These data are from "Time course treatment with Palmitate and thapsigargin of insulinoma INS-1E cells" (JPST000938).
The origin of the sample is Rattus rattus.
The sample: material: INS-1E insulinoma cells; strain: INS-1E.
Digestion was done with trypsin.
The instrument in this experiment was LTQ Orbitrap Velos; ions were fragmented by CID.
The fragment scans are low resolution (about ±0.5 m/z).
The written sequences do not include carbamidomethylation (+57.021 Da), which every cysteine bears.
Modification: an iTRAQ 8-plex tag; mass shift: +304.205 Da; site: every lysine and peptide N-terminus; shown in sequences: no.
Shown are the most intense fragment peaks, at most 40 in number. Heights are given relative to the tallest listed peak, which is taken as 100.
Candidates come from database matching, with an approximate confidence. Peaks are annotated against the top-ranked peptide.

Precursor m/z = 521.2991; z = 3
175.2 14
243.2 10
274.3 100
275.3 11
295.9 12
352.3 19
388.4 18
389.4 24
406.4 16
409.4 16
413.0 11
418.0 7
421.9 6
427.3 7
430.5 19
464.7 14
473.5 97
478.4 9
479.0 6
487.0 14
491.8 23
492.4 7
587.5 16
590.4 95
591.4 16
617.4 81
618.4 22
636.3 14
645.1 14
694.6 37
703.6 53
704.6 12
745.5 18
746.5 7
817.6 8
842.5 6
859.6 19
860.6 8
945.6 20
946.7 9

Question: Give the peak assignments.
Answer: y1 +R = 175.2, y2 +V = 274.3, y3 +D = 389.4, y5 +VE = 617.4, y6 +Q = 745.5, y7 +N = 859.6, y7^2 = 430.5, y8^2 +L = 487.0, b1 +T = 406.4, b3 +IA = 590.4, b3^2 = 295.9, b4 +L = 703.6, b4^2 = 352.3, b5 +N = 817.6, b5^2 = 409.4, b6 +Q = 945.6, b6^2 = 473.5, b8^2 +VE = 587.5, b9^2 +D = 645.1, b10^2 +V = 694.6, y7-NH3 = 842.5, b3 13C = 591.4, y5 13C = 618.4, b4 13C = 704.6, y6 13C = 746.5, y7 13C = 860.6, b6 13C = 946.7

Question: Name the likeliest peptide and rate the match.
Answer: TIALNQVEDVR
Estimated confidence: very strong, 99%

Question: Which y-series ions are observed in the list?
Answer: y1, y2, y3, y5, y6, y7 and y8.